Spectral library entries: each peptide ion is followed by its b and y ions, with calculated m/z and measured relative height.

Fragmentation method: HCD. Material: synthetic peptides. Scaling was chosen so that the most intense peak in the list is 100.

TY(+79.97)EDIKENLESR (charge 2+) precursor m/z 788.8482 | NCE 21
589.154 [100] = b4
988.542 [90] = y8
262.151 [82] = y2
875.458 [82] = y7
747.363 [74] = y6
702.238 [56] = b5
1315.545 [45] = b10
618.321 [36] = y5
616.810 [34] = y10^2+
474.127 [19] = b3
1103.569 [17] = y9
1232.612 [16] = y10
1186.503 [15] = b9
175.119 [14] = y1
391.194 [14] = y3
345.085 [12] = b2

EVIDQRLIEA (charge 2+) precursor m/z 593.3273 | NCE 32
844.452 [100] = y7
229.118 [58] = b2
957.536 [41] = y8
601.367 [22] = y5
729.425 [21] = y6
422.730 [10] = y7^2+
342.202 [7] = b3
479.272 [2] = y8^2+
457.229 [1] = b4
484.282 [1] = b8^2+
585.288 [1] = b5

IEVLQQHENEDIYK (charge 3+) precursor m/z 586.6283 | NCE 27
758.376 [100] = y12^2+
822.897 [48] = y13^2+
243.134 [39] = b2
708.841 [34] = y11^2+
652.299 [9] = y10^2+
310.176 [8] = y2
342.202 [7] = b3
1047.474 [6] = y8
147.113 [4] = y1
423.260 [4] = y3
910.415 [4] = y7
588.270 [3] = y9^2+
781.373 [3] = y6
1175.533 [3] = y9
524.241 [2] = y8^2+
538.287 [2] = y4
668.312 [2] = b11^2+
1335.618 [2] = b11
1303.591 [1] = y10

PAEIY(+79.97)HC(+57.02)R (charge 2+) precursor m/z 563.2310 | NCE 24
514.705 [100] = y7^2+
479.186 [84] = y6^2+
715.238 [78] = y4
298.140 [75] = b3
828.322 [66] = y5
169.097 [47] = b2
957.365 [42] = y6
1028.402 [29] = y7
472.209 [24] = y3
411.224 [23] = b4
335.150 [17] = y2
175.119 [16] = y1
654.253 [13] = b5
791.312 [13] = b6
951.343 [10] = b7
414.665 [9] = y5^2+

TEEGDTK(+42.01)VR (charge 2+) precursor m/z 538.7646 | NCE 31
846.432 [100] = y7
231.098 [53] = b2
717.389 [51] = y6
545.341 [24] = y4
274.187 [9] = y2
175.119 [8] = y1
444.293 [8] = y3
660.367 [8] = y5
975.474 [5] = y8
360.140 [4] = b3
273.174 [1] = y4^2+

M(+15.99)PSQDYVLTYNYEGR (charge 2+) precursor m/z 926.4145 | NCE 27
1015.484 [100] = y8
902.400 [73] = y7
1114.553 [51] = y9
1392.643 [45] = y11
801.353 [38] = y6
245.095 [32] = b2
638.289 [32] = y5
1277.616 [32] = y10
1520.702 [26] = y12
1607.734 [17] = y13
837.345 [16] = b7
852.897 [12] = y14^2+
232.140 [11] = y2
575.213 [11] = b5
524.246 [10] = y4
361.183 [9] = y3
738.276 [9] = b6
950.429 [9] = b8
332.127 [7] = b3
1704.786 [7] = y14

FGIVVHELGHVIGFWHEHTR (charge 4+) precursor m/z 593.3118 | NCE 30
618.976 [100] = y15^3+
651.999 [51] = y16^3+
542.268 [44] = y4
318.181 [41] = b3
591.794 [41] = y9^2+
1069.496 [41] = y8
685.022 [40] = y17^3+
859.432 [40] = y14^2+
741.724 [38] = y19^3+
679.327 [36] = y5
205.097 [32] = b2
641.328 [28] = y10^2+
413.226 [27] = y3
794.910 [27] = y13^2+
927.961 [23] = y15^2+
535.252 [22] = y8^2+
545.296 [17] = b10^2+
738.368 [17] = y12^2+
865.406 [17] = y6
1182.580 [15] = y9
433.207 [10] = y6^2+
175.119 [9] = y1
340.167 [9] = y5^2+
709.857 [9] = y11^2+
722.717 [9] = y18^3+
977.495 [8] = y16^2+
417.250 [6] = b4
594.830 [6] = b11^2+
1012.475 [5] = y7

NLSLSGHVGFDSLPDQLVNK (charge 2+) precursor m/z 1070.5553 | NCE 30
813.446 [100] = y7
261.156 [79] = y2
808.431 [63] = b8
1327.664 [55] = b13
709.363 [54] = b7
1332.679 [42] = y12
360.224 [36] = y3
228.134 [35] = b2
1013.563 [29] = y9
473.308 [23] = y4
1127.548 [21] = b11
601.367 [20] = y5
1012.521 [17] = b10
147.113 [15] = y1
315.166 [15] = b3
856.934 [8] = y16^2+
865.453 [8] = b9
1214.580 [8] = b12
1431.748 [8] = y13
956.992 [7] = y18^2+
784.907 [6] = y14^2+
1275.658 [6] = y11
834.405 [4] = b16^2+

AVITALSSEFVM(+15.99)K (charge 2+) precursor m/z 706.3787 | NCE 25
843.392 [100] = y7
956.476 [84] = y8
1128.561 [77] = y10
1027.513 [53] = y9
756.360 [39] = y6
456.282 [35] = b5
171.113 [34] = b2
284.197 [24] = b3
621.326 [24] = y11^2+
385.245 [22] = b4
1241.645 [21] = y11
569.366 [20] = b6
294.148 [19] = y2
540.285 [17] = y4
669.328 [13] = y5
393.217 [11] = y3
147.113 [8] = y1
656.398 [8] = b7
564.784 [6] = y10^2+
1019.541 [3] = b10
1118.609 [3] = b11
478.742 [2] = y8^2+
514.260 [2] = y9^2+
872.472 [2] = b9
1265.645 [2] = b12

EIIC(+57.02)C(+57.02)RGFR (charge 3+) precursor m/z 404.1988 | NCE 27
428.189 [100] = y6^2+
484.731 [77] = y7^2+
348.174 [14] = y5^2+
175.119 [3] = y1
541.273 [3] = y8^2+
379.209 [2] = y3
243.134 [1] = b2
268.159 [1] = y4^2+

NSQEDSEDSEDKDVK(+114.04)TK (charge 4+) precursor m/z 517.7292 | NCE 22
639.812 [100] = y10^2+
582.299 [33] = y9^2+
704.334 [24] = y11^2+
574.210 [13] = b5
747.850 [13] = y12^2+
661.242 [10] = b6
426.877 [9] = y10^3+
538.783 [8] = y8^2+
622.945 [8] = y15^3+
459.183 [7] = b4
490.298 [7] = y3
651.956 [7] = y16^3+
498.902 [6] = y12^3+
202.082 [5] = b2
248.160 [5] = y2
474.261 [5] = y7^2+
740.271 [5] = b13^2+
330.141 [4] = b3
388.535 [3] = y9^3+
537.244 [3] = y13^3+
805.363 [3] = y13^2+
469.891 [2] = y11^3+
580.259 [2] = y14^3+
790.285 [2] = b7
869.884 [2] = y14^2+
295.187 [1] = y4^2+
589.367 [1] = y4
789.806 [1] = b14^2+
905.312 [1] = b8